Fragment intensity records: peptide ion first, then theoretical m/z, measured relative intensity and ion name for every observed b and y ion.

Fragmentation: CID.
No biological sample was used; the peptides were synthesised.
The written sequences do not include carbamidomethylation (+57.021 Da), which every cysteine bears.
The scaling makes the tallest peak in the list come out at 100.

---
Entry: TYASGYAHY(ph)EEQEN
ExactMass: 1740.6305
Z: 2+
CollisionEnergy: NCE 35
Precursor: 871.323
peaks:
- {peak_mz: 262.103, intensity: 3.0, assignment: "y2"}
- {peak_mz: 336.155, intensity: 2.0, assignment: "b3"}
- {peak_mz: 390.162, intensity: 2.0, assignment: "y3"}
- {peak_mz: 519.205, intensity: 2.0, assignment: "y4"}
- {peak_mz: 547.703, intensity: 2.0, assignment: "b9++"}
- {peak_mz: 550.190, intensity: 2.0, assignment: "y8++"}
- {peak_mz: 643.272, intensity: 3.0, assignment: "b6"}
- {peak_mz: 660.232, intensity: 3.0, assignment: "y10++"}
- {peak_mz: 676.745, intensity: 5.0, assignment: "b11++"}
- {peak_mz: 703.748, intensity: 1.0, assignment: "y11++"}
- {peak_mz: 739.267, intensity: 9.0, assignment: "y12++"}
- {peak_mz: 740.774, intensity: 24.0, assignment: "b12++"}
- {peak_mz: 805.296, intensity: 100.0, assignment: "b13++"}
- {peak_mz: 851.368, intensity: 2.0, assignment: "b8"}
- {peak_mz: 1028.336, intensity: 4.0, assignment: "y7"}
- {peak_mz: 1094.398, intensity: 2.0, assignment: "b9"}
- {peak_mz: 1099.373, intensity: 4.0, assignment: "y8"}
- {peak_mz: 1223.441, intensity: 15.0, assignment: "b10"}
- {peak_mz: 1262.436, intensity: 1.0, assignment: "y9"}
- {peak_mz: 1319.458, intensity: 3.0, assignment: "y10"}
- {peak_mz: 1352.483, intensity: 30.0, assignment: "b11"}
- {peak_mz: 1406.490, intensity: 5.0, assignment: "y11"}
- {peak_mz: 1480.542, intensity: 33.0, assignment: "b12"}
- {peak_mz: 1609.584, intensity: 2.0, assignment: "b13"}

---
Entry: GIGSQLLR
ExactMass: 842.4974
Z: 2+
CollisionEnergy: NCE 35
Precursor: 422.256
peaks:
- {peak_mz: 171.113, intensity: 22.0, assignment: "b2"}
- {peak_mz: 175.119, intensity: 9.0, assignment: "y1"}
- {peak_mz: 228.134, intensity: 3.0, assignment: "b3"}
- {peak_mz: 288.203, intensity: 10.0, assignment: "y2"}
- {peak_mz: 315.166, intensity: 4.0, assignment: "b4"}
- {peak_mz: 337.203, intensity: 7.0, assignment: "y6++"}
- {peak_mz: 393.745, intensity: 5.0, assignment: "y7++"}
- {peak_mz: 401.287, intensity: 9.0, assignment: "y3"}
- {peak_mz: 443.225, intensity: 3.0, assignment: "b5"}
- {peak_mz: 529.346, intensity: 9.0, assignment: "y4"}
- {peak_mz: 556.309, intensity: 6.0, assignment: "b6"}
- {peak_mz: 616.378, intensity: 7.0, assignment: "y5"}
- {peak_mz: 669.393, intensity: 10.0, assignment: "b7"}
- {peak_mz: 673.399, intensity: 100.0, assignment: "y6"}

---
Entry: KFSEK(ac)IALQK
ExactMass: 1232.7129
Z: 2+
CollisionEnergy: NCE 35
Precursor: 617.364
peaks:
- {peak_mz: 275.171, intensity: 8.0, assignment: "y2"}
- {peak_mz: 276.171, intensity: 11.0, assignment: "b2"}
- {peak_mz: 363.203, intensity: 2.0, assignment: "b3"}
- {peak_mz: 388.255, intensity: 20.0, assignment: "y3"}
- {peak_mz: 423.740, intensity: 7.0, assignment: "b7++"}
- {peak_mz: 459.293, intensity: 32.0, assignment: "y4"}
- {peak_mz: 479.782, intensity: 4.0, assignment: "y8++"}
- {peak_mz: 492.245, intensity: 10.0, assignment: "b4"}
- {peak_mz: 544.311, intensity: 6.0, assignment: "b9++"}
- {peak_mz: 553.316, intensity: 11.0, assignment: "y9++"}
- {peak_mz: 572.377, intensity: 20.0, assignment: "y5"}
- {peak_mz: 662.351, intensity: 7.0, assignment: "b5"}
- {peak_mz: 742.482, intensity: 30.0, assignment: "y6"}
- {peak_mz: 775.435, intensity: 30.0, assignment: "b6"}
- {peak_mz: 846.472, intensity: 39.0, assignment: "b7"}
- {peak_mz: 871.525, intensity: 13.0, assignment: "y7"}
- {peak_mz: 958.557, intensity: 85.0, assignment: "y8"}
- {peak_mz: 959.556, intensity: 70.0, assignment: "b8"}
- {peak_mz: 1087.615, intensity: 43.0, assignment: "b9"}
- {peak_mz: 1105.625, intensity: 100.0, assignment: "y9"}

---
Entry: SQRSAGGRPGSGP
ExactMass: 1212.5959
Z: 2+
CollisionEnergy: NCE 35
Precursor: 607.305
peaks:
- {peak_mz: 216.098, intensity: 9.0, assignment: "b2"}
- {peak_mz: 260.124, intensity: 5.0, assignment: "y3"}
- {peak_mz: 317.146, intensity: 4.0, assignment: "y4"}
- {peak_mz: 372.199, intensity: 26.0, assignment: "b3"}
- {peak_mz: 378.193, intensity: 2.0, assignment: "y9++"}
- {peak_mz: 400.710, intensity: 17.0, assignment: "b8++"}
- {peak_mz: 414.198, intensity: 76.0, assignment: "y5"}
- {peak_mz: 449.236, intensity: 3.0, assignment: "b9++"}
- {peak_mz: 459.231, intensity: 12.0, assignment: "b4"}
- {peak_mz: 477.747, intensity: 8.0, assignment: "b10++"}
- {peak_mz: 499.760, intensity: 19.0, assignment: "y11++"}
- {peak_mz: 521.263, intensity: 21.0, assignment: "b11++"}
- {peak_mz: 530.268, intensity: 12.0, assignment: "b5"}
- {peak_mz: 549.774, intensity: 51.0, assignment: "b12++"}
- {peak_mz: 563.789, intensity: 24.0, assignment: "y12++"}
- {peak_mz: 570.299, intensity: 8.0, assignment: "y6"}
- {peak_mz: 587.290, intensity: 7.0, assignment: "b6"}
- {peak_mz: 627.321, intensity: 14.0, assignment: "y7"}
- {peak_mz: 644.311, intensity: 8.0, assignment: "b7"}
- {peak_mz: 684.342, intensity: 53.0, assignment: "y8"}
- {peak_mz: 755.379, intensity: 51.0, assignment: "y9"}
- {peak_mz: 800.412, intensity: 32.0, assignment: "b8"}
- {peak_mz: 842.411, intensity: 100.0, assignment: "y10"}

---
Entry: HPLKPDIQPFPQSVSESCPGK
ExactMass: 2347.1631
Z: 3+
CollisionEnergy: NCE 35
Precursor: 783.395
peaks:
- {peak_mz: 235.119, intensity: 5.0, assignment: "b2"}
- {peak_mz: 301.187, intensity: 8.0, assignment: "y3"}
- {peak_mz: 461.218, intensity: 4.0, assignment: "y4"}
- {peak_mz: 465.264, intensity: 8.0, assignment: "b8++"}
- {peak_mz: 513.790, intensity: 3.0, assignment: "b9++"}
- {peak_mz: 548.250, intensity: 8.0, assignment: "y5"}
- {peak_mz: 573.351, intensity: 9.0, assignment: "b5"}
- {peak_mz: 587.324, intensity: 49.0, assignment: "b10++"}
- {peak_mz: 588.272, intensity: 96.0, assignment: "y11++"}
- {peak_mz: 635.851, intensity: 4.0, assignment: "b11++"}
- {peak_mz: 661.806, intensity: 4.0, assignment: "y12++"}
- {peak_mz: 677.292, intensity: 18.0, assignment: "y6"}
- {peak_mz: 688.378, intensity: 3.0, assignment: "b6"}
- {peak_mz: 699.880, intensity: 10.0, assignment: "b12++"}
- {peak_mz: 710.332, intensity: 65.0, assignment: "y13++"}
- {peak_mz: 743.396, intensity: 16.0, assignment: "b13++"}
- {peak_mz: 764.324, intensity: 28.0, assignment: "y7"}
- {peak_mz: 774.362, intensity: 11.0, assignment: "y14++"}
- {peak_mz: 792.930, intensity: 4.0, assignment: "b14++"}
- {peak_mz: 801.462, intensity: 4.0, assignment: "b7"}
- {peak_mz: 830.904, intensity: 2.0, assignment: "y15++"}
- {peak_mz: 836.446, intensity: 3.0, assignment: "b15++"}
- {peak_mz: 863.393, intensity: 9.0, assignment: "y8"}
- {peak_mz: 900.968, intensity: 6.0, assignment: "b16++"}
- {peak_mz: 929.520, intensity: 33.0, assignment: "b8"}
- {peak_mz: 936.943, intensity: 6.0, assignment: "y17++"}
- {peak_mz: 944.484, intensity: 5.0, assignment: "b17++"}
- {peak_mz: 950.425, intensity: 22.0, assignment: "y9"}
- {peak_mz: 1000.991, intensity: 4.0, assignment: "y18++"}
- {peak_mz: 1024.499, intensity: 17.0, assignment: "b18++"}
- {peak_mz: 1026.573, intensity: 2.0, assignment: "b9"}
- {peak_mz: 1057.533, intensity: 23.0, assignment: "y19++"}
- {peak_mz: 1078.483, intensity: 5.0, assignment: "y10"}
- {peak_mz: 1101.536, intensity: 3.0, assignment: "b20++"}
- {peak_mz: 1106.059, intensity: 43.0, assignment: "y20++"}
- {peak_mz: 1173.641, intensity: 21.0, assignment: "b10"}
- {peak_mz: 1175.536, intensity: 100.0, assignment: "y11"}
- {peak_mz: 1322.604, intensity: 3.0, assignment: "y12"}
- {peak_mz: 1419.657, intensity: 18.0, assignment: "y13"}

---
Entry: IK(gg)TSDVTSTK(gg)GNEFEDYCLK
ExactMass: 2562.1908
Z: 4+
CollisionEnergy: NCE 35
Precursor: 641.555
peaks:
- {peak_mz: 229.142, intensity: 1.0, assignment: "b3++"}
- {peak_mz: 260.197, intensity: 4.0, assignment: "y2"}
- {peak_mz: 272.658, intensity: 2.0, assignment: "b4++"}
- {peak_mz: 292.149, intensity: 1.0, assignment: "y4++"}
- {peak_mz: 330.172, intensity: 4.0, assignment: "b5++"}
- {peak_mz: 349.663, intensity: 3.0, assignment: "y5++"}
- {peak_mz: 356.229, intensity: 5.0, assignment: "b2"}
- {peak_mz: 379.706, intensity: 6.0, assignment: "b6++"}
- {peak_mz: 414.184, intensity: 9.0, assignment: "y6++"}
- {peak_mz: 420.228, intensity: 11.0, assignment: "y3"}
- {peak_mz: 430.230, intensity: 22.0, assignment: "b7++"}
- {peak_mz: 430.561, intensity: 16.0, assignment: "b10+++"}
- {peak_mz: 449.569, intensity: 2.0, assignment: "b11+++"}
- {peak_mz: 457.277, intensity: 2.0, assignment: "b3"}
- {peak_mz: 473.746, intensity: 9.0, assignment: "b8++"}
- {peak_mz: 487.718, intensity: 28.0, assignment: "y7++"}
- {peak_mz: 506.229, intensity: 5.0, assignment: "y11+++"}
- {peak_mz: 524.269, intensity: 10.0, assignment: "b9++"}
- {peak_mz: 530.597, intensity: 12.0, assignment: "b13+++"}
- {peak_mz: 539.912, intensity: 6.0, assignment: "y12+++"}
- {peak_mz: 544.309, intensity: 4.0, assignment: "b4"}
- {peak_mz: 552.239, intensity: 7.0, assignment: "y8++"}
- {peak_mz: 568.923, intensity: 19.0, assignment: "y13+++"}
- {peak_mz: 579.620, intensity: 19.0, assignment: "b14+++"}
- {peak_mz: 583.291, intensity: 18.0, assignment: "y4"}
- {peak_mz: 602.605, intensity: 55.0, assignment: "y14+++"}
- {peak_mz: 609.261, intensity: 12.0, assignment: "y9++"}
- {peak_mz: 622.634, intensity: 52.0, assignment: "b15+++"}
- {peak_mz: 635.628, intensity: 6.0, assignment: "y15+++"}
- {peak_mz: 645.338, intensity: 1.0, assignment: "b10++"}
- {peak_mz: 659.336, intensity: 18.0, assignment: "b5"}
- {peak_mz: 660.976, intensity: 3.0, assignment: "b16+++"}
- {peak_mz: 673.849, intensity: 8.0, assignment: "b11++"}
- {peak_mz: 698.318, intensity: 55.0, assignment: "y5"}
- {peak_mz: 702.981, intensity: 2.0, assignment: "y17+++"}
- {peak_mz: 715.331, intensity: 4.0, assignment: "b17+++"}
- {peak_mz: 730.871, intensity: 8.0, assignment: "b12++"}
- {peak_mz: 736.664, intensity: 6.0, assignment: "y18+++"}
- {peak_mz: 758.404, intensity: 56.0, assignment: "b6"}
- {peak_mz: 768.674, intensity: 6.0, assignment: "b18+++"}
- {peak_mz: 795.392, intensity: 100.0, assignment: "b13++"}
- {peak_mz: 806.369, intensity: 8.0, assignment: "b19+++"}
- {peak_mz: 809.364, intensity: 46.0, assignment: "y12++"}
- {peak_mz: 817.376, intensity: 5.0, assignment: "y19+++"}
- {peak_mz: 827.360, intensity: 60.0, assignment: "y6"}
- {peak_mz: 852.880, intensity: 67.0, assignment: "y13++"}
- {peak_mz: 859.452, intensity: 17.0, assignment: "b7"}
- {peak_mz: 868.926, intensity: 25.0, assignment: "b14++"}
- {peak_mz: 903.404, intensity: 36.0, assignment: "y14++"}
- {peak_mz: 933.447, intensity: 3.0, assignment: "b15++"}
- {peak_mz: 946.484, intensity: 4.0, assignment: "b8"}
- {peak_mz: 974.429, intensity: 16.0, assignment: "y7"}
- {peak_mz: 990.961, intensity: 5.0, assignment: "b16++"}
- {peak_mz: 1047.532, intensity: 3.0, assignment: "b9"}
- {peak_mz: 1053.968, intensity: 1.0, assignment: "y17++"}
- {peak_mz: 1103.471, intensity: 1.0, assignment: "y8"}
- {peak_mz: 1104.492, intensity: 1.0, assignment: "y18++"}

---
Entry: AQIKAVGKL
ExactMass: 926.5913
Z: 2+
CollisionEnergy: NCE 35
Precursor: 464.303
peaks:
- {peak_mz: 200.103, intensity: 100.0, assignment: "b2"}
- {peak_mz: 260.197, intensity: 13.0, assignment: "y2"}
- {peak_mz: 313.187, intensity: 22.1, assignment: "b3"}
- {peak_mz: 317.218, intensity: 31.2, assignment: "y3"}
- {peak_mz: 364.755, intensity: 13.0, assignment: "y7++"}
- {peak_mz: 398.756, intensity: 68.8, assignment: "b8++"}
- {peak_mz: 416.287, intensity: 15.6, assignment: "y4"}
- {peak_mz: 428.784, intensity: 11.7, assignment: "y8++"}
- {peak_mz: 441.282, intensity: 22.1, assignment: "b4"}
- {peak_mz: 487.324, intensity: 28.6, assignment: "y5"}
- {peak_mz: 512.319, intensity: 15.6, assignment: "b5"}
- {peak_mz: 611.388, intensity: 57.1, assignment: "b6"}
- {peak_mz: 615.419, intensity: 53.2, assignment: "y6"}
- {peak_mz: 668.409, intensity: 36.4, assignment: "b7"}
- {peak_mz: 728.503, intensity: 92.2, assignment: "y7"}
- {peak_mz: 796.504, intensity: 13.0, assignment: "b8"}

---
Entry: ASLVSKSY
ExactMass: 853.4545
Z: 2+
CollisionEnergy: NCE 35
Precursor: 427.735
peaks:
- {peak_mz: 159.076, intensity: 16.0, assignment: "b2"}
- {peak_mz: 182.081, intensity: 26.0, assignment: "y1"}
- {peak_mz: 269.113, intensity: 17.0, assignment: "y2"}
- {peak_mz: 272.160, intensity: 19.0, assignment: "b3"}
- {peak_mz: 337.198, intensity: 2.0, assignment: "b7++"}
- {peak_mz: 348.700, intensity: 66.0, assignment: "y6++"}
- {peak_mz: 371.229, intensity: 45.0, assignment: "b4"}
- {peak_mz: 392.216, intensity: 4.0, assignment: "y7++"}
- {peak_mz: 397.208, intensity: 19.0, assignment: "y3"}
- {peak_mz: 458.261, intensity: 8.0, assignment: "b5"}
- {peak_mz: 484.240, intensity: 100.0, assignment: "y4"}
- {peak_mz: 583.309, intensity: 95.0, assignment: "y5"}
- {peak_mz: 586.356, intensity: 14.0, assignment: "b6"}
- {peak_mz: 673.388, intensity: 27.0, assignment: "b7"}
- {peak_mz: 696.393, intensity: 53.0, assignment: "y6"}
- {peak_mz: 783.425, intensity: 4.0, assignment: "y7"}

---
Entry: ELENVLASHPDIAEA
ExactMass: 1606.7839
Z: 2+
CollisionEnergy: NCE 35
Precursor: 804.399
peaks:
- {peak_mz: 290.135, intensity: 2.0, assignment: "y3"}
- {peak_mz: 372.177, intensity: 1.0, assignment: "b3"}
- {peak_mz: 486.219, intensity: 2.0, assignment: "b4"}
- {peak_mz: 545.780, intensity: 2.0, assignment: "b10++"}
- {peak_mz: 585.288, intensity: 12.0, assignment: "b5"}
- {peak_mz: 603.293, intensity: 4.0, assignment: "b11++"}
- {peak_mz: 615.298, intensity: 14.0, assignment: "y6"}
- {peak_mz: 618.815, intensity: 3.0, assignment: "y12++"}
- {peak_mz: 659.836, intensity: 6.0, assignment: "b12++"}
- {peak_mz: 683.336, intensity: 3.0, assignment: "y13++"}
- {peak_mz: 695.354, intensity: 19.0, assignment: "b13++"}
- {peak_mz: 698.372, intensity: 13.0, assignment: "b6"}
- {peak_mz: 739.878, intensity: 4.0, assignment: "y14++"}
- {peak_mz: 752.357, intensity: 21.0, assignment: "y7"}
- {peak_mz: 759.875, intensity: 100.0, assignment: "b14++"}
- {peak_mz: 769.409, intensity: 14.0, assignment: "b7"}
- {peak_mz: 839.389, intensity: 17.0, assignment: "y8"}
- {peak_mz: 856.441, intensity: 5.0, assignment: "b8"}
- {peak_mz: 910.427, intensity: 25.0, assignment: "y9"}
- {peak_mz: 993.500, intensity: 12.0, assignment: "b9"}
- {peak_mz: 1023.511, intensity: 27.0, assignment: "y10"}
- {peak_mz: 1090.553, intensity: 1.0, assignment: "b10"}
- {peak_mz: 1122.579, intensity: 4.0, assignment: "y11"}
- {peak_mz: 1205.580, intensity: 2.0, assignment: "b11"}
- {peak_mz: 1236.622, intensity: 4.0, assignment: "y12"}
- {peak_mz: 1318.664, intensity: 9.0, assignment: "b12"}
- {peak_mz: 1365.664, intensity: 1.0, assignment: "y13"}
- {peak_mz: 1389.701, intensity: 13.0, assignment: "b13"}

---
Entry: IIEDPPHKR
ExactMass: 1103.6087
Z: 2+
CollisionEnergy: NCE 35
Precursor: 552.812
peaks:
- {peak_mz: 175.119, intensity: 2.0, assignment: "y1"}
- {peak_mz: 227.175, intensity: 16.0, assignment: "b2"}
- {peak_mz: 269.166, intensity: 1.0, assignment: "y4++"}
- {peak_mz: 303.214, intensity: 2.0, assignment: "y2"}
- {peak_mz: 317.693, intensity: 21.0, assignment: "y5++"}
- {peak_mz: 356.218, intensity: 2.0, assignment: "b3"}
- {peak_mz: 375.206, intensity: 1.0, assignment: "y6++"}
- {peak_mz: 439.728, intensity: 8.0, assignment: "y7++"}
- {peak_mz: 440.273, intensity: 3.0, assignment: "y3"}
- {peak_mz: 471.245, intensity: 42.0, assignment: "b4"}
- {peak_mz: 496.270, intensity: 7.0, assignment: "y8++"}
- {peak_mz: 537.326, intensity: 11.0, assignment: "y4"}
- {peak_mz: 634.378, intensity: 100.0, assignment: "y5"}
- {peak_mz: 665.350, intensity: 2.0, assignment: "b6"}
- {peak_mz: 749.405, intensity: 4.0, assignment: "y6"}
- {peak_mz: 802.409, intensity: 1.0, assignment: "b7"}
- {peak_mz: 878.448, intensity: 12.0, assignment: "y7"}
- {peak_mz: 930.504, intensity: 5.0, assignment: "b8"}

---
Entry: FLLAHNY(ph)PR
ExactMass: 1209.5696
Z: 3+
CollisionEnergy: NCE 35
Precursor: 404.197
peaks:
- {peak_mz: 261.160, intensity: 9.0, assignment: "b2"}
- {peak_mz: 383.655, intensity: 6.0, assignment: "y5++"}
- {peak_mz: 419.174, intensity: 7.0, assignment: "y6++"}
- {peak_mz: 475.716, intensity: 100.0, assignment: "y7++"}
- {peak_mz: 532.258, intensity: 17.0, assignment: "y8++"}

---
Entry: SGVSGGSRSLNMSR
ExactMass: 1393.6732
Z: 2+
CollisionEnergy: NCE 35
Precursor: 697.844
peaks:
- {peak_mz: 244.129, intensity: 4.0, assignment: "b3"}
- {peak_mz: 262.151, intensity: 4.0, assignment: "y2"}
- {peak_mz: 331.161, intensity: 3.0, assignment: "b4"}
- {peak_mz: 393.191, intensity: 5.0, assignment: "y3"}
- {peak_mz: 432.229, intensity: 2.0, assignment: "y7++"}
- {peak_mz: 445.204, intensity: 2.0, assignment: "b6"}
- {peak_mz: 475.745, intensity: 2.0, assignment: "y8++"}
- {peak_mz: 501.752, intensity: 2.0, assignment: "b11++"}
- {peak_mz: 504.256, intensity: 2.0, assignment: "y9++"}
- {peak_mz: 507.234, intensity: 9.0, assignment: "y4"}
- {peak_mz: 532.767, intensity: 7.0, assignment: "y10++"}
- {peak_mz: 567.272, intensity: 11.0, assignment: "b12++"}
- {peak_mz: 576.283, intensity: 6.0, assignment: "y11++"}
- {peak_mz: 610.788, intensity: 3.0, assignment: "b13++"}
- {peak_mz: 620.318, intensity: 10.0, assignment: "y5"}
- {peak_mz: 625.817, intensity: 6.0, assignment: "y12++"}
- {peak_mz: 654.328, intensity: 7.0, assignment: "y13++"}
- {peak_mz: 688.337, intensity: 100.0, assignment: "b8"}
- {peak_mz: 707.350, intensity: 17.0, assignment: "y6"}
- {peak_mz: 775.369, intensity: 4.0, assignment: "b9"}
- {peak_mz: 888.453, intensity: 8.0, assignment: "b10"}
- {peak_mz: 1002.496, intensity: 10.0, assignment: "b11"}
- {peak_mz: 1007.505, intensity: 2.0, assignment: "y9"}
- {peak_mz: 1133.537, intensity: 10.0, assignment: "b12"}
- {peak_mz: 1151.559, intensity: 1.0, assignment: "y11"}
- {peak_mz: 1220.569, intensity: 14.0, assignment: "b13"}

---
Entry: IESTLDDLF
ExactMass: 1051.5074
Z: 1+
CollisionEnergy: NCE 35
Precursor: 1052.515
peaks:
- {peak_mz: 544.298, intensity: 9.0, assignment: "b5"}
- {peak_mz: 659.325, intensity: 13.0, assignment: "b6"}
- {peak_mz: 723.356, intensity: 13.0, assignment: "y6"}
- {peak_mz: 774.352, intensity: 49.0, assignment: "b7"}
- {peak_mz: 810.388, intensity: 10.0, assignment: "y7"}
- {peak_mz: 887.436, intensity: 100.0, assignment: "b8"}

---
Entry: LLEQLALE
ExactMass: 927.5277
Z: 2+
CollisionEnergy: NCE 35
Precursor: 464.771
peaks:
- {peak_mz: 148.060, intensity: 54.5, assignment: "y1"}
- {peak_mz: 227.175, intensity: 18.2, assignment: "b2"}
- {peak_mz: 261.145, intensity: 27.3, assignment: "y2"}
- {peak_mz: 484.277, intensity: 18.2, assignment: "b4"}
- {peak_mz: 668.398, intensity: 36.4, assignment: "b6"}
- {peak_mz: 781.482, intensity: 100.0, assignment: "b7"}